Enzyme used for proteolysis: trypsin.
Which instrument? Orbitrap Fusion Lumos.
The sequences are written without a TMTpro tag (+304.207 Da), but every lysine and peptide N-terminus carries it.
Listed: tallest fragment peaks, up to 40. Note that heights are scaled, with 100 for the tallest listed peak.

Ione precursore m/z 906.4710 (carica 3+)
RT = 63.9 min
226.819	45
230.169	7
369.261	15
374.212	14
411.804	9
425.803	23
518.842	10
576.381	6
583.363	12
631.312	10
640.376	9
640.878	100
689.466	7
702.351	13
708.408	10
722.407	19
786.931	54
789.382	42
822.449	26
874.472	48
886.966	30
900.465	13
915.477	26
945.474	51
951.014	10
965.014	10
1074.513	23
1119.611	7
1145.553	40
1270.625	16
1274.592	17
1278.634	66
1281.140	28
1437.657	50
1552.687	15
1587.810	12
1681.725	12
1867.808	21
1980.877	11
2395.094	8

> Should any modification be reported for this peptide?
No reportable modification.

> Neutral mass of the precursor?
Subtract 1.00728 from the m/z and multiply the result by 3: 2716.391 Da.

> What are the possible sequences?
KIWEDYEAEGVSAQEQAR
ID confidence: high, 99%
Alternatives: n/a

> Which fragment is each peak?
b5(2+) 640.88 | b7(2+) 786.93 | y9 945.47 | y13 1437.66 | y7 789.38 | y11 1145.55 | b9(2+) 886.97 | b8(2+) 822.45 | b10(2+) 915.48 | y10 1074.51 | b2(2+) 425.80 | y16 1867.81 | b6(2+) 722.41 | y12 1274.59 | b1(2+) 369.26 | y14 1552.69 | y3 374.21 | y6 702.35 | parent-18(3+) 900.47 | y15 1681.73 | b4(2+) 583.36 | y17 1980.88 | b3(2+) 518.84 | y5 631.31 | b11(2+) 965.01

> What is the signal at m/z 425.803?
The peak at m/z 425.803 is assigned to b2(2+), which represents the first 2 residues (KI), charge 2+.

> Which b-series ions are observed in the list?
b1, b2, b3, b4, b5, b6, b7, b8, b9, b10 and b11.